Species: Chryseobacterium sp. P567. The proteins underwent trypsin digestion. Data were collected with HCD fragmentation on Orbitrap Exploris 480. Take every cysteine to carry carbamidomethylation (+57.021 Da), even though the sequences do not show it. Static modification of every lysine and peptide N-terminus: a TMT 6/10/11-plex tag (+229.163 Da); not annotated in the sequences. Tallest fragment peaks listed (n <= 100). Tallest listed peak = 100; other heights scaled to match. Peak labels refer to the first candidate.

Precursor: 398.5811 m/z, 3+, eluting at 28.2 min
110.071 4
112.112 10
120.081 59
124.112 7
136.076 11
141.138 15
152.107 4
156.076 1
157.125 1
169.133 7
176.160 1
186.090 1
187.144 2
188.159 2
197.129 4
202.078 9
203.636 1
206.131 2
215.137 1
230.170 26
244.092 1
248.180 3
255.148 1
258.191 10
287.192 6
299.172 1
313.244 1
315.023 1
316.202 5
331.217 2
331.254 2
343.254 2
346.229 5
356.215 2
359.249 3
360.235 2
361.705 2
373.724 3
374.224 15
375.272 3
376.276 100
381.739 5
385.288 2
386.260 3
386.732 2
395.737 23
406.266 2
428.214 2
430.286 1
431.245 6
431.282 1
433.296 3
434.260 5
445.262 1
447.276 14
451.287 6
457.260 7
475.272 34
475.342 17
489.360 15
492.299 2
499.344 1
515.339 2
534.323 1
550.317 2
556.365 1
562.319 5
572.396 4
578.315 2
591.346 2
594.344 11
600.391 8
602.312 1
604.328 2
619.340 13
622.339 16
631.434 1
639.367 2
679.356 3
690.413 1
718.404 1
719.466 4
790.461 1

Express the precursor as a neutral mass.
Applying (m/z − 1.00728) × 3 yields 1192.721 Da.

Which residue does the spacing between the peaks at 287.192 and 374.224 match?
Gap 87.032: serine (S), residue mass 87.032.

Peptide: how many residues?
Its length is 7 residues.

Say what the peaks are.
376.28 [y1 +K], 489.36 [y2 +I], 572.40 [y3 +T(-h2o)], 719.47 [y4 +F], 360.24 [y4^2+], 287.19 [b1 +G], 374.22 [b2 +S], 475.27 [b3 +T], 622.34 [b4 +F], 359.25 [y1-NH3], 356.22 [b2-H2O], 457.26 [b3-H2O], 604.33 [b4-H2O], 346.23 [a2], 447.28 [a3], 594.34 [a4], 169.13 [T(-h2o)I-CO internal], 197.13 [T(-h2o)I internal], 120.08 [Imm-F], 230.17 [cleaved tag]

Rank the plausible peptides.
GSTFT(-h2o)IK
ID confidence: 90%

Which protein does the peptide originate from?
histidine kinase (EU348_17770, A0A411DRG4, Chryseobacterium indologenes), residues 504 to 510; the same sequence is also encoded elsewhere (other genes: 3).

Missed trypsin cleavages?
It has none.

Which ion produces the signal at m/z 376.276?
m/z 376.276 is due to y1, that is, the last residue (K), charge 1+.